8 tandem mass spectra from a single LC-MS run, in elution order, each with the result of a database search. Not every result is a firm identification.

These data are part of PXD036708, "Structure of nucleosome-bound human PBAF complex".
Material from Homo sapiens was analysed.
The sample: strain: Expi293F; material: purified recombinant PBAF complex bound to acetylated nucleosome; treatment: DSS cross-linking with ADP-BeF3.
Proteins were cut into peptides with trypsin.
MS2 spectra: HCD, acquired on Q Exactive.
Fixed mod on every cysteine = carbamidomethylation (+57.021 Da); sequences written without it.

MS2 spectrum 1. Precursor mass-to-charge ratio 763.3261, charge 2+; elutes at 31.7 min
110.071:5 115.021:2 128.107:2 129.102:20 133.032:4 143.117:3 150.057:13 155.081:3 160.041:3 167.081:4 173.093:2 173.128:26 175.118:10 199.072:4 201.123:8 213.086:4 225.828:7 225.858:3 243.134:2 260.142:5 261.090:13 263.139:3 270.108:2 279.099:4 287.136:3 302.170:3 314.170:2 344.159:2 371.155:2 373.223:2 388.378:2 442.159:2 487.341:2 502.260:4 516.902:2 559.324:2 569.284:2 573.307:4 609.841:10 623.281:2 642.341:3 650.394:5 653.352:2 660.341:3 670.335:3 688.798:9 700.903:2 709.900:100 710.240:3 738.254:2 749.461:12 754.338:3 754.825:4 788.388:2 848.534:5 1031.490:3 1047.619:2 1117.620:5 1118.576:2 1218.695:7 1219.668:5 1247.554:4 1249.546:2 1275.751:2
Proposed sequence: MKLEASQQN[+0.9840]SEEM
How sure: 90%
Could also be: MKLEASQQ[+0.9840]NSEEM [10%]
Peak identities (top candidate): y(1) 150.057; y(2)-H2O 261.090; b(12)^2+ 688.798; b(2) 260.142; y(2) 279.099; precursor-NH3^2+ 754.825; b(11) 1247.554; b(5) 573.307; b(4) 502.260; b(9) 1031.490; b(6) 660.341; y(6) 738.254; b(7) 788.388; b(3) 373.223; int(LEA) 314.170

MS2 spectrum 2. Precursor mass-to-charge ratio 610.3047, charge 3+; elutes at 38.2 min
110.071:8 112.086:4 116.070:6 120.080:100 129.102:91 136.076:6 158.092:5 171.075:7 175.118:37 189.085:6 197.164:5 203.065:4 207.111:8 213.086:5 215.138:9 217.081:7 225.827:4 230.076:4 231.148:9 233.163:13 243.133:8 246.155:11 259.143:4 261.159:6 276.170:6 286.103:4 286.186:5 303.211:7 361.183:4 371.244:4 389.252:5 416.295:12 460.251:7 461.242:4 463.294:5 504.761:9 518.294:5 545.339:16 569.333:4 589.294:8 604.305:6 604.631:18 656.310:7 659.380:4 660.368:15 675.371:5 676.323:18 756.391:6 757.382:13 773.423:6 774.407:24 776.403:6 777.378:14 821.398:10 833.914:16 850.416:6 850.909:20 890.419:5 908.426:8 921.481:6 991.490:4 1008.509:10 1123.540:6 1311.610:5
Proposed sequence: KFLESTDSFNN[+0.9840]ELKR
How sure: 95%
Peak identities: Imm-F 120.080; y(1) 175.118; y(6) 774.407; y(14)^2+ 850.909; precursor-NH3^3+ 604.631; y(4) 545.339; y(5) 660.368; y(13)^2+ 777.378; int(FL-CO) 233.163; y(6)-NH3 757.382; y(3) 416.295; y(8) 1008.509; b(7) 821.398; int(LE-CO) 215.138; y(8)^2+ 504.761; int(LE) 243.133; b(8) 908.426; int(ES) 217.081; y(11)^2+ 656.310; int(ST-H2O) 171.075; y(2) 303.211; precursor-H2O^3+ 604.305; int(FL) 261.159; int(ST) 189.085; y(6)-H2O 756.391; b(2) 276.170; y(7) 921.481; y(9) 1123.540; y(1)-NH3 158.092; y(11) 1311.610; b(3) 389.252; y(2)-NH3 286.186; b(8)-H2O 890.419; b(4) 518.294; b(3)-H2O 371.244; b(2)-NH3 259.143; y(8)-NH3 991.490; int(DS) 203.065; int(NN[+0.9840]) 230.076; y(7)^2+ 461.242; Imm-R-NH3 112.086

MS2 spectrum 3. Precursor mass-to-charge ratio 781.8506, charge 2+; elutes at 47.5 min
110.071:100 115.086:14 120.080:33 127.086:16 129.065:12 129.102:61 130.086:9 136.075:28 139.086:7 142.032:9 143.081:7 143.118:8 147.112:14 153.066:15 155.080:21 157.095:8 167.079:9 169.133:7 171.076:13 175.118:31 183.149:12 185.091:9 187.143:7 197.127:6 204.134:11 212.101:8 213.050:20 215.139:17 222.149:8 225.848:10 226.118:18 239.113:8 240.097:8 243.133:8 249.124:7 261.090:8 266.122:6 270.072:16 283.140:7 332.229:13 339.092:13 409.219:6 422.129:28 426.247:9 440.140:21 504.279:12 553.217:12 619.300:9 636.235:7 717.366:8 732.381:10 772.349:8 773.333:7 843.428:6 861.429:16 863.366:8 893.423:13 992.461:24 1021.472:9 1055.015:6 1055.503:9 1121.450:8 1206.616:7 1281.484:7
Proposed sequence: D[-18.0106]DGSTLMEIDGDKGK
How sure: 45%
Could also be: DD[-18.0106]GSTLMEIDGDKGK [45%]
Peak identities (top candidate): y(1)-H2O 129.102; y(9) 992.461; b(5)-H2O 440.140; b(2) 213.050; y(8) 861.429; b(3) 270.072; y(1) 147.112; y(3) 332.229; b(4)-H2O 339.092; y(5) 504.279; y(2) 204.134; y(7) 732.381; y(1)-NH3 130.086; y(6) 619.300; precursor-NH3^2+ 773.333; y(8)-H2O 843.428

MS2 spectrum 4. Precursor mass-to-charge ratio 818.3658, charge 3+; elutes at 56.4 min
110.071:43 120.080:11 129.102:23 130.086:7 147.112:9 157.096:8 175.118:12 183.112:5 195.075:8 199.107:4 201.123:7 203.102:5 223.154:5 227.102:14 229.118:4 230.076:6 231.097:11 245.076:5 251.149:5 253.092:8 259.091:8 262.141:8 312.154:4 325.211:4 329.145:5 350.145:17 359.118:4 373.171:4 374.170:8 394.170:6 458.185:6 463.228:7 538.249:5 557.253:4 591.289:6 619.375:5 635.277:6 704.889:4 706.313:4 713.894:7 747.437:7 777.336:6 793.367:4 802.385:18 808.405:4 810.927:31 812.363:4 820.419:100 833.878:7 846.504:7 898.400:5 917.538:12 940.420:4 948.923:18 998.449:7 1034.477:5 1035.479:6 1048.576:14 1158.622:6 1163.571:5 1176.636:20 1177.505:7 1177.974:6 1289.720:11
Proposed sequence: VGGN[+0.9840]EVTELSTGSSGHDSSLFEDK
How sure: 95%
Peak identities: Imm-H 110.071; a(2) 129.102; y(18)^2+ 948.923; Imm-F 120.080; y(1) 147.112; b(2) 157.096; y(2) 262.141; y(19)^2+ 998.449; y(16)^2+ 833.878; y(23)^2+ 1177.505; y(1)-NH3 130.086; y(15)^2+ 777.336; b(5) 458.185; int(GGN[+0.9840]) 230.076; b(4) 329.145; y(4) 538.249; y(17)^2+ 898.400; int(GGN[+0.9840]E) 359.118; precursor-H2O^3+ 812.363; b(6) 557.253; y(8) 940.420; y(3)-H2O 373.171

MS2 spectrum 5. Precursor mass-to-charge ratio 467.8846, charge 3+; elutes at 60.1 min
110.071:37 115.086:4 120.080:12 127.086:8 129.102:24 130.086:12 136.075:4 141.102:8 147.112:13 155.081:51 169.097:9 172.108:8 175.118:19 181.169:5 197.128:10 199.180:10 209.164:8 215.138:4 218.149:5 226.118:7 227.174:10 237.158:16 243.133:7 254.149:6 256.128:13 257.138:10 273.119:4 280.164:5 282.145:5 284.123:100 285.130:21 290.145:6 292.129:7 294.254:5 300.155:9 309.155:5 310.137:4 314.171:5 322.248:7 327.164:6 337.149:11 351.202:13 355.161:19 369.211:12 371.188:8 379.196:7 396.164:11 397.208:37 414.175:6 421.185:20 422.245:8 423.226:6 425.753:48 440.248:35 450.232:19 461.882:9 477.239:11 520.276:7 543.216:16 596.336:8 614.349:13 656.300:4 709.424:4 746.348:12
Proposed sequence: HFEELET[-18.0106]IMDR
How sure: 70%
Could also be: HFEELE[-18.0106]TIMDR [20%]
Peak identities (top candidate): Imm-H 110.071; b(2) 285.130; y(3) 421.185; y(1) 175.118; b(4) 543.216; y(6) 746.348; Imm-F 120.080; b(3)-H2O 396.164; a(2) 257.138; y(5)-H2O^2+ 300.155; precursor-H2O^3+ 461.882; b(3) 414.175; y(2) 290.145; y(5)^2+ 309.155; b(5) 656.300; y(2)-NH3 273.119

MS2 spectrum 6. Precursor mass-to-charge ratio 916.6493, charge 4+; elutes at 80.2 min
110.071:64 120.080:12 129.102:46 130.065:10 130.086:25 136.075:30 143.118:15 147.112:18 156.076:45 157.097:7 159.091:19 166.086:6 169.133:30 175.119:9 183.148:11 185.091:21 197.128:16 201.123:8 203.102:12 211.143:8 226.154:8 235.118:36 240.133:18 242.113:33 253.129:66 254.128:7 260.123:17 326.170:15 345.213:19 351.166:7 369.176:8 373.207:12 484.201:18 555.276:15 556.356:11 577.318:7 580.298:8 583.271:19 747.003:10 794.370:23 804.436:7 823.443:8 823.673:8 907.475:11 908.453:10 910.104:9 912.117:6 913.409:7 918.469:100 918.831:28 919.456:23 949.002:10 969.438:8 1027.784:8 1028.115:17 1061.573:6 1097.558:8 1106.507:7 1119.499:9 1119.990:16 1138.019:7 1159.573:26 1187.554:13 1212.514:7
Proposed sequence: no reliable match

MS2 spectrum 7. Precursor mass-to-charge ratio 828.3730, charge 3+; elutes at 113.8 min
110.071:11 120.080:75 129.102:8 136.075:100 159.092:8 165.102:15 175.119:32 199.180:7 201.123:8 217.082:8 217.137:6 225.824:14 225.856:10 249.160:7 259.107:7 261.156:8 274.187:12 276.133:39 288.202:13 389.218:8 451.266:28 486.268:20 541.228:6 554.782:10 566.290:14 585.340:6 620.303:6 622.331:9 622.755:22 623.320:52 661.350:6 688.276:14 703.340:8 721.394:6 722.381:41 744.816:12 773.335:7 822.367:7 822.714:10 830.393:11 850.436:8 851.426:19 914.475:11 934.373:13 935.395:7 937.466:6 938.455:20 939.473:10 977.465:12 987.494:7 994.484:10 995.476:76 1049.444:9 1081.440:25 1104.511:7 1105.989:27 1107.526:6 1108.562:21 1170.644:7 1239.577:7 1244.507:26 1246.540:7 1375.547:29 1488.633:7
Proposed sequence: FQLEDDGEFYMIGSEVGN[+0.9840]YLR
How sure: 99%
Peak identities: Imm-Y 136.075; y(9) 995.476; Imm-F 120.080; y(5) 623.320; y(6) 722.381; b(2) 276.133; y(1) 175.119; b(11) 1375.547; y(3) 451.266; b(10) 1244.507; b(9) 1081.440; y(10) 1108.562; y(8) 938.455; y(7) 851.426; y(4) 566.290; b(8) 934.373; y(2) 288.202; y(9)-H2O 977.465; y(10)^2+ 554.782; b(3) 389.218; int(SE) 217.082; precursor-H2O^3+ 822.367; b(12) 1488.633; b(2)-NH3 259.107; y(11)^2+ 620.303

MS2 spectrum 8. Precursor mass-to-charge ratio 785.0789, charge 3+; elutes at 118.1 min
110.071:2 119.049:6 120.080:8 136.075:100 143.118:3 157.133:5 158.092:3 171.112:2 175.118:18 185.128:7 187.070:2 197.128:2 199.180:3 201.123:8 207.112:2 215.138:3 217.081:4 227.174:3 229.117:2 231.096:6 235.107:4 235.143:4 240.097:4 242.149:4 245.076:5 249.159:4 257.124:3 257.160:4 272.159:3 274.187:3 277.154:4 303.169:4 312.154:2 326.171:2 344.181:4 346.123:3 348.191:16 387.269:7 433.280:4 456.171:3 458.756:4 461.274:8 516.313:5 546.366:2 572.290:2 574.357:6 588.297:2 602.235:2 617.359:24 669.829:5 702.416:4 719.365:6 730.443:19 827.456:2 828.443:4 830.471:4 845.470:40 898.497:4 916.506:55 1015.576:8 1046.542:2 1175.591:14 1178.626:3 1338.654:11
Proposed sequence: LAYLLQQTDEYVAN[+0.9840]LTELVR
How sure: 99%
Peak identities: Imm-Y 136.075; y(8) 916.506; y(7) 845.470; y(5) 617.359; y(6) 730.443; y(1) 175.118; b(3) 348.191; b(10) 1175.591; b(11) 1338.654; b(4) 461.274; y(9) 1015.576; int(N[+0.9840]L-CO) 201.123; b(2) 185.128; y(3) 387.269; b(5) 574.357; int(TE) 231.096; y(4) 516.313; a(2) 157.133; int(DE) 245.076; int(YL) 277.154; b(6) 702.416; y(8)^2+ 458.756; int(LQ) 242.149; int(YL-CO) 249.159; y(8)-H2O 898.497; int(TD) 217.081; y(7)-NH3 828.443; b(7) 830.471; int(AY) 235.107; int(LTE) 344.181; y(2)-NH3 257.160; a(4) 433.280; y(2) 274.187; int(TDE) 346.123; y(1)-NH3 158.092; int(LL) 227.174; int(LT) 215.138; int(VA-CO) 143.118; int(QQ) 257.124; int(LL-CO) 199.180; int(LTE-H2O) 326.171; int(LT-H2O) 197.128; b(9) 1046.542; int(N[+0.9840]L) 229.117; int(AN[+0.9840]) 187.070; y(7)-H2O 827.456; int(AY-CO) 207.112; a(5) 546.366; int(VA) 171.112